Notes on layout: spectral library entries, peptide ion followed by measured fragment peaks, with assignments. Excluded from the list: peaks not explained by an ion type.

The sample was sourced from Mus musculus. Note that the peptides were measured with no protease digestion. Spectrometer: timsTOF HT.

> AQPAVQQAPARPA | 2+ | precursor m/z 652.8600
268.1686 [12] [int. PAV]; 511.3038 [37] [y5]; 524.2830 [10] [int. PAVQQ]; 553.3118 [100] [y11 2+]; 582.3443 [20] [y6]; 595.3233 [28] [b6];
710.3918 [24] [y7]; 723.3831 [13] [b7]; 794.4282 [10] [b8]; 838.4512 [42] [y8]; 937.5184 [16] [y9]; 1105.6062 [43] [y11]
Confidence in the match: 0.99